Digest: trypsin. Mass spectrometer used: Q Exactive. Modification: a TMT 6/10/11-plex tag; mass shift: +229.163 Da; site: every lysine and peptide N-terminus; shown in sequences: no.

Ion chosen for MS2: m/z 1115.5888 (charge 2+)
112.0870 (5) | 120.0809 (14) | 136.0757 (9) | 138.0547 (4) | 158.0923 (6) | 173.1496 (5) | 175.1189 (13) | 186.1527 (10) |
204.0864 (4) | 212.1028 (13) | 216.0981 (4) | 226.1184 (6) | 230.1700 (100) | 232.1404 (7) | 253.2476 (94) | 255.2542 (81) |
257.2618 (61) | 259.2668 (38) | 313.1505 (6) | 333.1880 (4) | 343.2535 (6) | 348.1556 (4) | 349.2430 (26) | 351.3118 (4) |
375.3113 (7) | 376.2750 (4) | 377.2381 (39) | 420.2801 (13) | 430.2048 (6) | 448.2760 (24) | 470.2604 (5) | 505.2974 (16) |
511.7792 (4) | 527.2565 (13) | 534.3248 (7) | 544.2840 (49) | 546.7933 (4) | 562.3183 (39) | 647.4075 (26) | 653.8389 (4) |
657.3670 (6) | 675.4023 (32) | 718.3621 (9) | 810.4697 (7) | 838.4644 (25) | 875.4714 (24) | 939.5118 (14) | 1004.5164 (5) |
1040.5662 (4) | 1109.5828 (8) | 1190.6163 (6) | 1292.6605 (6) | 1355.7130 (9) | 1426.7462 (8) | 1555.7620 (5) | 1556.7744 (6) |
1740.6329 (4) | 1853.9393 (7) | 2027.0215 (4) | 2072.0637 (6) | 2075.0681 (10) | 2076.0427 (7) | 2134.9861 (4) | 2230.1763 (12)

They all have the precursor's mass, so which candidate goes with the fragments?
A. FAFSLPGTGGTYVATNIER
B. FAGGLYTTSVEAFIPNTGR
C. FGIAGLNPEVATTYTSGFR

B, sequence FAGGLYTTSVEAFIPNTGR.

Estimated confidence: confident
Labelled peaks: 112.0870 imm R-NH3 | 120.0809 imm F | 136.0757 imm Y | 158.0923 y1-NH3 | 175.1189 y1 | 212.1028 internal-PN | 216.0981 internal-NT | 230.1700 cleaved tag | 232.1404 y2 | 313.1505 internal-PNT | 333.1880 y3 | 348.1556 internal-EAF | 349.2430 a1 | 377.2381 b1 | 420.2801 a2 | 430.2048 y4-NH3 | 448.2760 b2 | 505.2974 b3 | 527.2565 y5-NH3 | 534.3248 a4 | 544.2840 y5 | 562.3183 b4 | 647.4075 a5 | 657.3670 y6 | 675.4023 b5 | 810.4697 a6 | 838.4644 b6 | 875.4714 y8 | 939.5118 b7 | 1004.5164 y9 | 1040.5662 b8 | 1109.5828 b9-H2O | 1190.6163 y11 | 1355.7130 b11 | 1426.7462 b12 | 1555.7620 y14 | 1556.7744 y14 M+1 | 1853.9393 y18 | 2230.1763 precursor